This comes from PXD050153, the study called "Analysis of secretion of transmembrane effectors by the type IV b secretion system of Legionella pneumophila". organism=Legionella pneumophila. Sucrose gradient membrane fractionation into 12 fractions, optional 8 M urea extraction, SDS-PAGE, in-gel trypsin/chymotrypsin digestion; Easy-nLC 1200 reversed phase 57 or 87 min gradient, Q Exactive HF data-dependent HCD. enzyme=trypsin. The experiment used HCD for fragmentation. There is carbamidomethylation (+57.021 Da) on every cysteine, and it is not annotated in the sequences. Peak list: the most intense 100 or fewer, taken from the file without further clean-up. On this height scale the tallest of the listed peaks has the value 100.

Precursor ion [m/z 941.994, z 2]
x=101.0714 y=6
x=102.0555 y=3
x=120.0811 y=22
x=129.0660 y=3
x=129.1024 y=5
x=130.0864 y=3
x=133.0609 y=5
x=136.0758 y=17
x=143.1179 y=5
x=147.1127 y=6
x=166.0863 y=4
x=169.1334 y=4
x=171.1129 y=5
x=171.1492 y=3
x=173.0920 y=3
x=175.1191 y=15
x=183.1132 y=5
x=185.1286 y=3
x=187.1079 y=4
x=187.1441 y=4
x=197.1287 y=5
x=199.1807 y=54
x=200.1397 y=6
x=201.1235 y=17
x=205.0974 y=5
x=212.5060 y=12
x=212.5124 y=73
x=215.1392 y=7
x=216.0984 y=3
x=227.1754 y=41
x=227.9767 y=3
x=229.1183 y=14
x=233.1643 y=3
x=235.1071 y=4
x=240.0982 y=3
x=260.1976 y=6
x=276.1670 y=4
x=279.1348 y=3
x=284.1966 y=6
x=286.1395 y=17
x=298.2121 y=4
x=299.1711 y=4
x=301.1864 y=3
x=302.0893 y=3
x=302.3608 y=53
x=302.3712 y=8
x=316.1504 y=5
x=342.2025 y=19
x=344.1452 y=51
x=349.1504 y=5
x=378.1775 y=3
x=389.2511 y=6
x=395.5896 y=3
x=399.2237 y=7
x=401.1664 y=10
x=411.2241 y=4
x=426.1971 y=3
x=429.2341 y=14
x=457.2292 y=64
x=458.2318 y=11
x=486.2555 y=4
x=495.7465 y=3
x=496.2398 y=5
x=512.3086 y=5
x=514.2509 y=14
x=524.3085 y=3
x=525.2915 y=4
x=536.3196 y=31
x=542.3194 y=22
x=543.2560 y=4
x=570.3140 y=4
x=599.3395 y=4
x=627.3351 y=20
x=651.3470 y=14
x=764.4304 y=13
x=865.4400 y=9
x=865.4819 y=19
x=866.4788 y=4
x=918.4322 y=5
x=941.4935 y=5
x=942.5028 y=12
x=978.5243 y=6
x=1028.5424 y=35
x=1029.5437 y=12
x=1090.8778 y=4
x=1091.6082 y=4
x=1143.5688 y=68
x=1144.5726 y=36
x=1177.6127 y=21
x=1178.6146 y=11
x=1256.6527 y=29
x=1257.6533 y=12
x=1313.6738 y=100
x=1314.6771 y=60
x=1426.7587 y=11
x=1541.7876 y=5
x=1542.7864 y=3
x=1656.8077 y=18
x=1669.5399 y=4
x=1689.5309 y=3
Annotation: 175.1191 is y1+ +R, 276.1670 is y2+ +T, 389.2511 is y3+ +L, 536.3196 is y4+ +F, 651.3470 is y5+ +D, 764.4304 is y6+ +I, 865.4819 is y7+ +T, 1028.5424 is y8+ +Y, 1143.5688 is y9+ +D, 1256.6527 is y10+ +I, 1313.6738 is y11+ +G, 1426.7587 is y12+ +I, 1541.7876 is y13+ +D, 1656.8077 is y14+ +D, 227.1754 is b2+ +IL, 342.2025 is b3+ +D, 457.2292 is b4+ +D, 570.3140 is b5+ +I, 627.3351 is b6+ +G, 199.1807 is a2+, 429.2341 is a4+, 542.3194 is a5+, 599.3395 is a6+, 143.1179 is internal-IG-CO, 171.1129 is internal-IG, 187.1441 is internal-TI-CO, 197.1287 is internal-TI-H2O, 201.1235 is internal-LD-CO, 215.1392 is internal-TI, 229.1183 is internal-LD, 284.1966 is internal-IGI, 286.1395 is internal-DIG, 344.1452 is internal-LDD, 399.2237 is internal-DIGI, 401.1664 is internal-DDIG, 120.0811 is F immonium, 136.0758 is Y immonium, 458.2318 is b4+ isotope, 866.4788 is y7+ isotope, 1029.5437 is y8+ isotope, 1144.5726 is y9+ isotope, 1257.6533 is y10+ isotope, 1314.6771 is y11+ isotope, 1542.7864 is y13+ isotope
Candidate: ILDDIGIDYTIDFLTR
Certainty: high
Formula: C86H135N19O28; Explained intensity: 70%; Residues whose order the peaks leave open: none